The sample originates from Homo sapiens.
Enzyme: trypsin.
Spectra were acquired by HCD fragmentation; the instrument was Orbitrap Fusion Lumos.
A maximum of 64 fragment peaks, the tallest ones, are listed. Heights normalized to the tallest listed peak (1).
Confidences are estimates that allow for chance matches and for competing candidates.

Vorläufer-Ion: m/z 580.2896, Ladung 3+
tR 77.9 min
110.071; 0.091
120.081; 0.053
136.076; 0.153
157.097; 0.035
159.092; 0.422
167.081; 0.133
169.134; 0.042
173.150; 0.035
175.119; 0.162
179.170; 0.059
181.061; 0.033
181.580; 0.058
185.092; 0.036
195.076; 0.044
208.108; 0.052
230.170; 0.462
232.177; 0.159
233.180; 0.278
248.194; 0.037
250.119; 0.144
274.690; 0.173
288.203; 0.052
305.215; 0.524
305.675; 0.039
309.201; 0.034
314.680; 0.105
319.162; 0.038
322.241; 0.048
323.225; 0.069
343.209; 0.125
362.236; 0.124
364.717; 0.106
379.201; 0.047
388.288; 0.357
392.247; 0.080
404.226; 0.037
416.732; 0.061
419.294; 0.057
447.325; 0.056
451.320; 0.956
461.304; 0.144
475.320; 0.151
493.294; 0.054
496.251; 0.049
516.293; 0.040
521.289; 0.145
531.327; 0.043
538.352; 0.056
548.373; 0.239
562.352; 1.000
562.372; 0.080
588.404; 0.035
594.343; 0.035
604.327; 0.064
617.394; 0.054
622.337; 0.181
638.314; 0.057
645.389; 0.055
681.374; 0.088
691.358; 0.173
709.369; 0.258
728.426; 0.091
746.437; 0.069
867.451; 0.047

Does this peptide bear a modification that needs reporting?
Yes, this peptide has a TMTpro tag on the N-terminus, phosphorylation on S7 and a TMTpro tag on K9.

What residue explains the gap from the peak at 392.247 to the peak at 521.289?
Gap: 129.042 | Match: glutamate (E) | Residue mass: 129.043

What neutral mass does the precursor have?
By the relation M = (m/z − 1.00728) × 3, M is 1737.847 Da.

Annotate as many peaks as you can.
m/z 451.320: y1 +K[TMTpro]
m/z 548.373: y2 +P
m/z 274.690: y2^2
m/z 392.247: b1 +[TMTpro]-S
m/z 521.289: b2 +E
m/z 622.337: b3 +T
m/z 709.369: b4 +S
m/z 617.394: y3-H3PO4
m/z 309.201: y3-H3PO4^2
m/z 746.437: y4-H3PO4
m/z 604.327: b3-H2O
m/z 691.358: b4-H2O
m/z 493.294: a2
m/z 594.343: a3
m/z 681.374: a4
m/z 159.092: Imm-W
m/z 305.215: intact tag

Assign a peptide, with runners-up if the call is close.
[TMTpro]-SETSWES[Phospho]PK[TMTpro] (0.99)